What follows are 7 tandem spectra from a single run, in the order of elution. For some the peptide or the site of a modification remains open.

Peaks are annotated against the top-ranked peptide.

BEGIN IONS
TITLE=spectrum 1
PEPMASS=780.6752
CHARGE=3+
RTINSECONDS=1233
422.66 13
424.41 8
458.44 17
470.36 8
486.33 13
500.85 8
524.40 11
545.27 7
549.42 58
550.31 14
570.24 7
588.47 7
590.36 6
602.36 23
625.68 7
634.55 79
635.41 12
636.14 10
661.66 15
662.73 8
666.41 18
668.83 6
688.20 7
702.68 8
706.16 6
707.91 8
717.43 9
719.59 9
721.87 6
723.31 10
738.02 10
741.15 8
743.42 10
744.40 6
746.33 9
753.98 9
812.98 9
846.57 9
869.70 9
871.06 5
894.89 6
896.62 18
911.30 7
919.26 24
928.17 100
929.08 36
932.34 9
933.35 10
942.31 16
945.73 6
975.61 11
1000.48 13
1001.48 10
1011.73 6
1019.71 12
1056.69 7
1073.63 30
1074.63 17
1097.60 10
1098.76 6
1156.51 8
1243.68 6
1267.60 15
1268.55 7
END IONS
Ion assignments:
458.44	y4
545.27	y5
602.36	y6
717.43	y7
846.57	y8
1000.48	y10
500.85	y10^2
1097.60	y11
549.42	y11^2
1267.60	y13
634.55	y13^2
928.17	y19^2
486.33	b5
1073.63	b11
1243.68	b13
719.59	b15^2 or y15-H2O^2
1074.63	b11 13C
1098.76	y11 13C
1268.55	y13 13C
Best hit: GNKGEP[Oxidation]GQTGMP[Oxidation]GPPGEDGSPGER
Confidence in the match: 65%
Alternative assignments: GNKGEPGQTGM[Oxidation]P[Oxidation]GPPGEDGSPGER 5%

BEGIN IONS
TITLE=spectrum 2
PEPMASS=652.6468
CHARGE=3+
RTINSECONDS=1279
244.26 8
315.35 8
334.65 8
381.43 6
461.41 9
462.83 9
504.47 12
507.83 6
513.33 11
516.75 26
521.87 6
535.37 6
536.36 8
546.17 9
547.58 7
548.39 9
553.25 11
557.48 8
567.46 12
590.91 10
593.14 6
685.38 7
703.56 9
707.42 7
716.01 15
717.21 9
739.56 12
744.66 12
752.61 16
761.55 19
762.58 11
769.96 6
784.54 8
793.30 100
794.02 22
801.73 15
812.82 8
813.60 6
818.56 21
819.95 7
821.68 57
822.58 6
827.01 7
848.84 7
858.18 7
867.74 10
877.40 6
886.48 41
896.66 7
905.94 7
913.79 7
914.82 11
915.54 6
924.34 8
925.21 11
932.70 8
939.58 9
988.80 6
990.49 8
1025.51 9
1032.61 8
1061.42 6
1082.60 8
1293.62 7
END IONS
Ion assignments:
461.41	y4
761.55	y7
381.43	y7^2
1032.61	y10
516.75	y10^2
716.01	y14^2
744.66	y15^2
793.30	y16^2
914.82	y18^2
752.61	b7
924.34	b9
462.83	b9^2
1025.51	b10
513.33	b10^2
1082.60	b11
812.82	b16^2
315.35	y3-H2O
504.47	b10-H2O^2
739.56	b15-H2O^2
762.58	y7 13C
Best hit: KGE[Carbamidomethyl]PGPEGDTGLDGQKGEK
Confidence in the match: 30%
Alternative assignments: KGEPGPE[Carbamidomethyl]GDTGLDGQKGEK 15%; KGEPGPEGD[Carbamidomethyl]TGLDGQKGEK 10%; K[Carbamidomethyl]GEPGPEGDTGLDGQKGEK 10%

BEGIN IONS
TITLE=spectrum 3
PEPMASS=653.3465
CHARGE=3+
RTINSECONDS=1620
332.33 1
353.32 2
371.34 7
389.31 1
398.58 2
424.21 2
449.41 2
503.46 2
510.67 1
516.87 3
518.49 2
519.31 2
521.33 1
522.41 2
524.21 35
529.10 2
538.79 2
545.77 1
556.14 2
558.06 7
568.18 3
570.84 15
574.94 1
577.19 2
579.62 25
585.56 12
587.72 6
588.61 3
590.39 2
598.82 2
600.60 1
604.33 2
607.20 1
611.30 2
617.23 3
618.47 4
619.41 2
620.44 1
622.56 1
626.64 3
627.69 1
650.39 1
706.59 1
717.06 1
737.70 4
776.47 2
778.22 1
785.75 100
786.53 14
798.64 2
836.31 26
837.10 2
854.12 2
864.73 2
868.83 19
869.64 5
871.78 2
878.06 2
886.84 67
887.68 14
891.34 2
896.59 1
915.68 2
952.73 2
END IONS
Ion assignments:
587.72	y11^2
785.75	y15^2
836.31	y16^2
886.84	y17^2
579.62	y11-NH3^2
585.56	y17-H2O^3
371.34	b4-H2O
524.21	y10^2 or y15^3
Best hit: SVTTPAQVQRPSSQSASVK
Confidence in the match: 80%
Alternative assignments: none

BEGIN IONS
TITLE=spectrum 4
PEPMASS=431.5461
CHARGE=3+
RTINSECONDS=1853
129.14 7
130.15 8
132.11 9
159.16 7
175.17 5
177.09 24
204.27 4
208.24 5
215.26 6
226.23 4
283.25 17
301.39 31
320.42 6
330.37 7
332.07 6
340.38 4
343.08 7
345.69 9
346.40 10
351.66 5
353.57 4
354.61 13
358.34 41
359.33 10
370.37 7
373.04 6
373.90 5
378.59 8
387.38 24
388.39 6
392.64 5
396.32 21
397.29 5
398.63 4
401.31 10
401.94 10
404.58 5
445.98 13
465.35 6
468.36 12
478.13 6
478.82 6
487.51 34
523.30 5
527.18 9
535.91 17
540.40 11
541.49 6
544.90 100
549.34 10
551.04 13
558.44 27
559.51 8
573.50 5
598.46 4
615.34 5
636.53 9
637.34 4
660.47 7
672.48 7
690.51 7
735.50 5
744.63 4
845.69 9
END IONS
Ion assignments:
204.27	y2
301.39	y3
358.34	y4
215.26	y5^2
558.44	y6
744.63	y7
373.04	y7^2
845.69	y8
487.51	y9^2
544.90	y10^2
320.42	b2
549.34	b4
735.50	b5
468.36	b7^2
283.25	y3-H2O
540.40	y6-H2O
535.91	y10-H2O^2
177.09	a1
159.16	imm W
359.33	y4 13C
559.51	y6 13C
Best hit: [Carbamidomethyl]-FDKTWEAGPGK
Confidence in the match: 65%
Alternative assignments: FD[Carbamidomethyl]KTWEAGPGK 10%

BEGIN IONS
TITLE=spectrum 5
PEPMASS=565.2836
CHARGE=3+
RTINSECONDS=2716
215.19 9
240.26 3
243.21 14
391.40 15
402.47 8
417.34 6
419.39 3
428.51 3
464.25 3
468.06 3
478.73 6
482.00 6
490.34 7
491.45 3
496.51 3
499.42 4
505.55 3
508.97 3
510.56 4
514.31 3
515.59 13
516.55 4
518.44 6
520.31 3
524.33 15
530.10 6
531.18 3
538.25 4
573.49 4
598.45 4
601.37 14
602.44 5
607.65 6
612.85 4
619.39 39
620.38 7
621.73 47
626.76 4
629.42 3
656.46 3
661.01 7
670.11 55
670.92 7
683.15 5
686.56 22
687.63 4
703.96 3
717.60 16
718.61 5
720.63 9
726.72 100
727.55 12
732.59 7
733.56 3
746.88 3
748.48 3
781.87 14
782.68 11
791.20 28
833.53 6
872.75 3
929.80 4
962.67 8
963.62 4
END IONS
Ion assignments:
391.40	y3
490.34	y4
619.39	y5
732.59	y6
621.73	y10^2
670.11	y11^2
726.72	y12^2
791.20	y13^2
243.21	b2
833.53	b7
417.34	b7^2
962.67	b8
482.00	b8^2
601.37	y5-H2O
717.60	y12-H2O^2
215.19	a2
620.38	y5 13C
733.56	y6 13C
963.62	b8 13C
Best hit: LELPHENELT[Formyl]VSER
Confidence in the match: 65%
Alternative assignments: LELPHENELTVS[Formyl]ER 25%

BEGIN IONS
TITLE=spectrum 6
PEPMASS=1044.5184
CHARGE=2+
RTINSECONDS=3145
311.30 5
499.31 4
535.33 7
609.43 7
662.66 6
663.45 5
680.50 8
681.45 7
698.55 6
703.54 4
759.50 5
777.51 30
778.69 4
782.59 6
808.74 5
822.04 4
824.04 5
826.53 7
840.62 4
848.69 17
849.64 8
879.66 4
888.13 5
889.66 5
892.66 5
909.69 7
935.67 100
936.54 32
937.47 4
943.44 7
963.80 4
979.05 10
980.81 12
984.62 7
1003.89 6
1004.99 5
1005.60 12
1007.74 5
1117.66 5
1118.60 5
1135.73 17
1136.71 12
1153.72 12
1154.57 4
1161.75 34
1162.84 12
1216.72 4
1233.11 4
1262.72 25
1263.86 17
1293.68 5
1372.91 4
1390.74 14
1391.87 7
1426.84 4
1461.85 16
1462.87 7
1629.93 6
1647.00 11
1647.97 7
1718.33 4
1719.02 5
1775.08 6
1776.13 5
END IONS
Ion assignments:
777.51	y7
848.69	y8
935.67	y9
1161.75	y11
1262.72	y12
1390.74	y13
1461.85	y14
1647.00	y16
824.04	y16^2
1775.08	y18
888.13	y18^2
980.81	y20^2
499.31	b7
698.55	b9
826.53	b10
1153.72	b13
1426.84	b16
759.50	y7-H2O
1372.91	y13-H2O
1629.93	y16-NH3
609.43	b8-H2O
680.50	b9-H2O
1135.73	b13-H2O
1293.68	b15-H2O
778.69	y7 13C
849.64	y8 13C
936.54	y9 13C
1154.57	b13 13C
1162.84	y11 13C
1263.86	y12 13C
1391.87	y13 13C
1462.87	y14 13C
1647.97	y16 13C
1776.13	y18 13C
Best hit: GAGQGAGQAQTLISAS[Formyl]TSLEGR
Confidence in the match: 75%
Alternative assignments: GAGQGAGQAQTLISASTS[Formyl]LEGR 10%; GAGQGAGQAQTLISAST[Formyl]SLEGR 5%

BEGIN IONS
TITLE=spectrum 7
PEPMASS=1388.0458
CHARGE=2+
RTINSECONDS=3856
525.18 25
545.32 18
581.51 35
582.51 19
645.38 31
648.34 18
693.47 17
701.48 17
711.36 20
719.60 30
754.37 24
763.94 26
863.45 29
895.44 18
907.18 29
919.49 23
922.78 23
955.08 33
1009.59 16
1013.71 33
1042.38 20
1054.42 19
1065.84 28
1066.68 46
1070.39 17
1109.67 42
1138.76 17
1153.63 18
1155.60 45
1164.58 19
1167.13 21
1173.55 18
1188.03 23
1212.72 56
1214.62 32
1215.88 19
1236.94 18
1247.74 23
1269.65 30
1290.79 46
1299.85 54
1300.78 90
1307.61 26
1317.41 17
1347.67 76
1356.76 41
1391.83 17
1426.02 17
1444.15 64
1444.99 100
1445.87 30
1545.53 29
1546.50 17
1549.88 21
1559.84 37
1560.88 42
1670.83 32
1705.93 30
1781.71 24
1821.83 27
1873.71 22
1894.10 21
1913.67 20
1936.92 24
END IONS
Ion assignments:
581.51	y5
1065.84	y9
1212.72	y10
1299.85	y11
1705.93	y15
1070.39	b10
Best hit: YTDSN[Deamidated]GNSDDM[Oxidation]DGSSFSSFYSSFIK
Confidence in the match: 45%
Alternative assignments: YTDSNGN[Deamidated]SDDM[Oxidation]DGSSFSSFYSSFIK 5%

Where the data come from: Material from Drosophila melanogaster was analysed. Conditions of this sample: strain: S2; material: cells, immunoprecipitated gel band. Cleavage enzyme: trypsin. Which instrument and fragmentation? LTQ Orbitrap Elite and CID. Fragment masses are of low resolution, good to about 0.5 m/z.